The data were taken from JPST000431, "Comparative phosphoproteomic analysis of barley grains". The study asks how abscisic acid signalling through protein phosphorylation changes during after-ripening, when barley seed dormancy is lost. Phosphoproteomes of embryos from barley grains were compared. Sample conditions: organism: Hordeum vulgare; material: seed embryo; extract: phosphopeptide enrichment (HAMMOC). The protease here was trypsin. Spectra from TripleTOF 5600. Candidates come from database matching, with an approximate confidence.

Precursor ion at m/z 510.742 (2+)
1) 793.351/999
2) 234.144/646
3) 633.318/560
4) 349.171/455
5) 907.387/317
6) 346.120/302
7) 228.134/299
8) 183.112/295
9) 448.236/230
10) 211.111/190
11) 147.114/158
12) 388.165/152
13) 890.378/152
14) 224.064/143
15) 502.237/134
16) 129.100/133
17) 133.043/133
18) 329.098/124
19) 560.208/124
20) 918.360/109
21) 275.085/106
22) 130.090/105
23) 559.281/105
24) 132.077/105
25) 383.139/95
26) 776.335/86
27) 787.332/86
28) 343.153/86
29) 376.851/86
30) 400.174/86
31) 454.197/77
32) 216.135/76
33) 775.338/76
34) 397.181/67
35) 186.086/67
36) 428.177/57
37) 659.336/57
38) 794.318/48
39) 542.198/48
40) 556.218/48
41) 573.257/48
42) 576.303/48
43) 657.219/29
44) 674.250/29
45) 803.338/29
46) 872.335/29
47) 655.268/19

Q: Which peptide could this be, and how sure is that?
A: LNC[+57.0215]GQVDSK, 99%

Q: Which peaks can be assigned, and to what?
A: 133.043 imm. C(cam), 147.114 y1, 186.086 int. GQ, 211.111 b2-NH3, 216.135 y2-H2O, 228.134 b2, 234.144 y2, 346.120 int. C[+57.0215]GQ, 349.171 y3, 388.165 b3, 397.181 y7++, 448.236 y4, 454.197 y8++, 502.237 precursor-NH3++, 556.218 b5-NH3, 559.281 y5-NH3, 576.303 y5, 633.318 y6, 775.338 y7-H2O, 776.335 y7-NH3, 787.332 b7, 793.351 y7, 890.378 y8-NH3, 907.387 y8